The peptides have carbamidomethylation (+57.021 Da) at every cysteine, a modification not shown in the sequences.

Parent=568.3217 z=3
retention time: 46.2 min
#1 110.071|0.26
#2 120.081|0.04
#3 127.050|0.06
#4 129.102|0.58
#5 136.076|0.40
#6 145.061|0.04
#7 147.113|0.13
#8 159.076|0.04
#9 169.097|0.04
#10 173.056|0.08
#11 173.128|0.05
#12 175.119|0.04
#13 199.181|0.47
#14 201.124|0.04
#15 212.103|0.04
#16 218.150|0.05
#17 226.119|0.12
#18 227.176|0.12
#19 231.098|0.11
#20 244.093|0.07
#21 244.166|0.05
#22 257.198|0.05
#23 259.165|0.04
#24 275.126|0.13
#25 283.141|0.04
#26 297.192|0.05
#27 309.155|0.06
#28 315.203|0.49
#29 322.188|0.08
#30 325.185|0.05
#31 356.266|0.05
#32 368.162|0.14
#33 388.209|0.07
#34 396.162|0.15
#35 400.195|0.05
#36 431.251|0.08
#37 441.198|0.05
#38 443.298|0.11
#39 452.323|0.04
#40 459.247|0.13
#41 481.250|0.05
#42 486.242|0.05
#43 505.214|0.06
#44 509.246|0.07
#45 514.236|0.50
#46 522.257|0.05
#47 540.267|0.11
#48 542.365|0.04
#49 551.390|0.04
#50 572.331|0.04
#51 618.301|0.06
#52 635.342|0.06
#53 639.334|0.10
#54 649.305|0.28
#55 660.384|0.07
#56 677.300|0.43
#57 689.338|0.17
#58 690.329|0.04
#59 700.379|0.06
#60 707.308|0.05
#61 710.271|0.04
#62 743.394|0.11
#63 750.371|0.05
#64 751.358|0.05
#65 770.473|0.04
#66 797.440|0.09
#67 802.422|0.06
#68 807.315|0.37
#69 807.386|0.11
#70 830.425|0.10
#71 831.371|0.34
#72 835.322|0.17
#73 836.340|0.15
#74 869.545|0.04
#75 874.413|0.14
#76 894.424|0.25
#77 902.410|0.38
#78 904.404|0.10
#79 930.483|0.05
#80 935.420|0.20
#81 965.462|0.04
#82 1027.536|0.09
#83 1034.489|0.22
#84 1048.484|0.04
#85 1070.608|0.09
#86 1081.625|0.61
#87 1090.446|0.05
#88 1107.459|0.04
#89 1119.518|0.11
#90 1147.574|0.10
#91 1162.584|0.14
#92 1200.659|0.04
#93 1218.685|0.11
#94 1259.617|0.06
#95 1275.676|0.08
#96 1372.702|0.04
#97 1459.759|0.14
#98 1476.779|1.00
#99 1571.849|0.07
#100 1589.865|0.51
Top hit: ILSGNHPDVEVVKPAK
Certainty: 99%
Chemical formula: C76H127N21O23; Theoretical neutral mass: 1701.9414 Da; Mass error: +1.1 ppm; Share of listed intensity explained: 39%; Backbone bonds with an ion: 11 of 15; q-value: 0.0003; Observed mass: 1701.943 Da; Residues the ladder does not order: S3-N5, P7-D8, E10-V11
Peak labels: {"y14": 1476.78, "y10": 1081.63, "y1-H2O": 129.10, "y15": 1589.87, "y3": 315.20, "a2": 199.18, "immonium H": 110.07, "internal SGNH": 396.16, "y14-NH3": 1459.76, "y1": 147.11, "b2": 227.18, "internal PDVEV": 540.27, "y11": 1218.69, "y4": 443.30, "internal PDVEVV": 639.33, "y15-H2O": 1571.85, "y3-H2O": 297.19, "internal PDVE": 441.20, "y2": 218.15, "y7": 770.47, "y5": 542.37, "y2-NH3": 201.12, "y8": 869.55}

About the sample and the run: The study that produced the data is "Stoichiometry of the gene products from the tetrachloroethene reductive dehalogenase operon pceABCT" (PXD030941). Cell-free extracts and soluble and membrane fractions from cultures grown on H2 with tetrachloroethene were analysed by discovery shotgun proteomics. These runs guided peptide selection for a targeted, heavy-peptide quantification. Protease: trypsin. Acquisition was done on Orbitrap Exploris 480.